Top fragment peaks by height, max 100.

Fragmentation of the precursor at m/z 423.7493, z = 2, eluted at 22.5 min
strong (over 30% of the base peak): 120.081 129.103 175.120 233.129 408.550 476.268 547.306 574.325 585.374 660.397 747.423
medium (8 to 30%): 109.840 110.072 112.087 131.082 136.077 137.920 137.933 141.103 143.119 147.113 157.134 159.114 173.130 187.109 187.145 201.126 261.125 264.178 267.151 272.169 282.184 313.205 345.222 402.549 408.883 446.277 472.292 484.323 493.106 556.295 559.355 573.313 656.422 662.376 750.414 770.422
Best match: VSLAMIGR
Confidence: 99%
PTMs: none
Elemental formula: C36H67N11O10S
Calculated mass: 845.4793 Da
Precursor mass error: +5.6 ppm
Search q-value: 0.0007
Protein: Mitochondrial-processing peptidase subunit beta (DEACI_0968, A0A8S0W9E5)
Protein positions: 398-405
Species: Acididesulfobacillus acetoxydans
Precursor neutral mass: 845.484 Da
Order not shown by the fragments: M5-G7
Fragment ions: immonium R-17 112.09 | a2 159.11 | y1 175.12 | b2 187.11 | b3-18 282.18 | y4 476.27 | y5 547.31 | y6 660.40 | y7 747.42

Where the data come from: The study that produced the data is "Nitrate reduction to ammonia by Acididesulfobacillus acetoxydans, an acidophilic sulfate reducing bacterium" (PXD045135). In terms of species, the sample is from Acididesulfobacillus acetoxydans. The sample: strain: DSM 29876; material: cells; medium: anoxic basal medium with glycerol and yeast extract; time: mid-exponential phase; treatment: nitrate as electron acceptor (20 mM nitrate). Protease for the digest: trypsin. Measured on Orbitrap Exploris 480 (HCD).